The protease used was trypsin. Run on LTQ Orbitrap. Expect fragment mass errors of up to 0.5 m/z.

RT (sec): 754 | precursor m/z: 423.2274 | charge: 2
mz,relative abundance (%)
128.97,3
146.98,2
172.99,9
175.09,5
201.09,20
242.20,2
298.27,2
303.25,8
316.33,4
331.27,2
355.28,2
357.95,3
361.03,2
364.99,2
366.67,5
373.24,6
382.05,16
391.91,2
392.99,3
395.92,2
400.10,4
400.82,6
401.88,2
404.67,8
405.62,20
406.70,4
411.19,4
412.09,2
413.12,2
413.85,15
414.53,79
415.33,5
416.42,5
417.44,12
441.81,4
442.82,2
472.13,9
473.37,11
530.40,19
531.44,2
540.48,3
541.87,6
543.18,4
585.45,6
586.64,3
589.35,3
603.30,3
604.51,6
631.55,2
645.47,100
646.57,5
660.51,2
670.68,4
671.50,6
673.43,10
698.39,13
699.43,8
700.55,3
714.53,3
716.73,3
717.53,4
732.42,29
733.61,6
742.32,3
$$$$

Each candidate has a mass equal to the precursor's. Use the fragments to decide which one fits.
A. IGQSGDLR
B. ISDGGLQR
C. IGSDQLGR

Option: B; peptide: ISDGGLQR. Matched b and y ions per candidate: 5 for A, 13 for B and 6 for C.

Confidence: 0.99
Peak labels:
y2: 303.25
y3: 416.42
y4: 473.37
y5: 530.40
y6: 645.47
y7: 732.42
b2: 201.09
b3: 316.33
b4: 373.24
b7: 671.50
b3-H2O: 298.27
b4-H2O: 355.28
precursor-H2O²⁺: 414.53
y5 13C: 531.44
y6 13C: 646.57
y7 13C: 733.61